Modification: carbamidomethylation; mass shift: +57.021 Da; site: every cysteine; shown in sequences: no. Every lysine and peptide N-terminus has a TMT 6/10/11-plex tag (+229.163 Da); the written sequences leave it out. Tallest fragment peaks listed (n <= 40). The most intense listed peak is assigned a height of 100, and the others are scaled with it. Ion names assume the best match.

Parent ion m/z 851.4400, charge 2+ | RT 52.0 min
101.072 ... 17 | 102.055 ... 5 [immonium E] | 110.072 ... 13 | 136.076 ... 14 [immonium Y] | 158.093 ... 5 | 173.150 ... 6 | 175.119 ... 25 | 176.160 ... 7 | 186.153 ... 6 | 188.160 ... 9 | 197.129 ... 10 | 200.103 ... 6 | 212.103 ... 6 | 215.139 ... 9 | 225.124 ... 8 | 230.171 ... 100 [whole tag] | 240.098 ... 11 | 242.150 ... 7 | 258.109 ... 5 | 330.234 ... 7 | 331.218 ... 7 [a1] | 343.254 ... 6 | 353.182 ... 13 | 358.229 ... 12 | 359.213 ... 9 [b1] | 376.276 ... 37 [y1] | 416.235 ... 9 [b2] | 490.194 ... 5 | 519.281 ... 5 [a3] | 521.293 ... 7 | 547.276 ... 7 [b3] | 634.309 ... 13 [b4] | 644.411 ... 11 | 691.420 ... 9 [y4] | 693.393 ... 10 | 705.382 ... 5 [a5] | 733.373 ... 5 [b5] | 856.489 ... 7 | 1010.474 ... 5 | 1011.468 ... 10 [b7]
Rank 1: EGMSVYDSLDK, strong, 90%
PTMs: only the fixed ones
Mass error: -2.5 ppm
Intensity explained: 50%
Bond coverage: 7 of 10
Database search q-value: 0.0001
Observed mass: 1700.865 Da
Stretches of unproven order: Y6-D7, S8-D10

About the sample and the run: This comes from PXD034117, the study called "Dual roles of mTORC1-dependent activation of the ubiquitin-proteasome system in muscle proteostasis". Origin (species): Mus musculus. Recorded for this sample: material: skeletal muscle. Peptides were produced with trypsin as the protease. These spectra were measured on Q Exactive HF.